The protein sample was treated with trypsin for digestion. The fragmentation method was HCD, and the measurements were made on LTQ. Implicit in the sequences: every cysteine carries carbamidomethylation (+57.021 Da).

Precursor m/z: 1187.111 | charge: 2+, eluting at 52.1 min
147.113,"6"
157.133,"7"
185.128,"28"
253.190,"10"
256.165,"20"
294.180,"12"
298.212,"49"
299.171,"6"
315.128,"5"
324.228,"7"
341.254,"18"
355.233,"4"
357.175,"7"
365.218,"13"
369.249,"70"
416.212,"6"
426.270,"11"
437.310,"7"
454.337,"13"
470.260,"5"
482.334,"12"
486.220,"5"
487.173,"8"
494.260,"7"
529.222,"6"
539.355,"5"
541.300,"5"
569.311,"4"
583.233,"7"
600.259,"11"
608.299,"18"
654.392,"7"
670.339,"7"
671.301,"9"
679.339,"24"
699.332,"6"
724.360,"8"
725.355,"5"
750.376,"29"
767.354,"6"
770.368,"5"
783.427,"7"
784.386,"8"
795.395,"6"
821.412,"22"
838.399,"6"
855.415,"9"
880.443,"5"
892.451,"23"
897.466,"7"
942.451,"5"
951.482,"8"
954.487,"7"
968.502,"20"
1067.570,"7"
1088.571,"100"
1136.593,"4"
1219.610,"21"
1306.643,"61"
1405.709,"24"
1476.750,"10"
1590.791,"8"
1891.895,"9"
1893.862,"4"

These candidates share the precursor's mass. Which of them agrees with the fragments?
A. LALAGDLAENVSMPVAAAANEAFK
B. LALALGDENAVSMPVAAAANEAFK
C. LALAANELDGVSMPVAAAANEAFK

B
Count of matched b and y ions: 21 for A, 25 for B and 18 for C.

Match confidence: 99%
Annotation: y(1) (147.113), a(2) (157.133), b(2) (185.128), internal-ALA (256.165), y(2) (294.180), b(3) (298.212), internal-ENA (315.128), a(4) (341.254), internal-LALG (355.233), internal-ALGD (357.175), y(3) (365.218), b(4) (369.249), a(5) (454.337), b(5) (482.334), y(4) (494.260), b(6) (539.355), y(5) (608.299), y(6) (679.339), y(7) (750.376), b(8) (783.427), y(8) (821.412), b(9)-NH3 (880.443), y(9) (892.451), b(9) (897.466), b(10)-NH3 (951.482), b(10) (968.502), b(11) (1067.570), y(11) (1088.571), b(12)-H2O (1136.593), y(12) (1219.610), y(13) (1306.643), y(14) (1405.709), y(15) (1476.750), y(16) (1590.791), y(19) (1891.895)